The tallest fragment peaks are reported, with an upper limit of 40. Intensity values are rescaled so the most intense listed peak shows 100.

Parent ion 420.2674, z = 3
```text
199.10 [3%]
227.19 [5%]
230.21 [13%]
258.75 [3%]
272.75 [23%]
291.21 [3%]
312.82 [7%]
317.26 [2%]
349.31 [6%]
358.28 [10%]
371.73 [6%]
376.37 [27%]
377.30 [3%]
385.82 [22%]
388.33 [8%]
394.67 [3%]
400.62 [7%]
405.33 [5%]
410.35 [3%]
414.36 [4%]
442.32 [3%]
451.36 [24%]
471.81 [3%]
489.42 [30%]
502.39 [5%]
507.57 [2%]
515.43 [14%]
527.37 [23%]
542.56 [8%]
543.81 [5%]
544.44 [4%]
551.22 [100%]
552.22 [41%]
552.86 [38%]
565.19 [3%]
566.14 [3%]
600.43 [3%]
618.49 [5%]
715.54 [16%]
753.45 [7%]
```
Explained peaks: {"376.37": "y1", "489.42": "y2", "618.49": "y3", "715.54": "y4", "358.28": "y4++", "471.81": "y6++", "317.26": "b1", "388.33": "b2", "544.44": "b3", "272.75": "b3++", "385.82": "b5++", "442.32": "b6++", "600.43": "y3-H2O", "527.37": "b3-NH3", "753.45": "b5-NH3", "377.30": "y1 13C"}
Candidate: [TMT6plex]-SARPELK[TMT6plex], 0.99
Mods: a TMT 6/10/11-plex tag on the N-terminus and a TMT 6/10/11-plex tag on K7
Chemical formula: C50[13C]8H101N13[15N]2O15
Mass error: -0.6 ppm
Share of listed intensity explained: 38%
Bond coverage: 6 of 6
Taxon: Homo sapiens
Observed mass: 1257.780 Da

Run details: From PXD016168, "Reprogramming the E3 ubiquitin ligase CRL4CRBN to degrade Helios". The sample derives from Homo sapiens. Recorded for this sample: run type: fraction series; strain: Jurkat; material: cells; health: T-cell acute lymphoblastic leukemia cell line; time: 4 hours; tmt channels: vehicle (DMSO) x3, ALV1 1 µM, ALV2 1 µM; fraction: 15. The protease used was trypsin. Which instrument and fragmentation? Orbitrap Fusion Lumos and CID. Fragment tolerance: 0.5 m/z.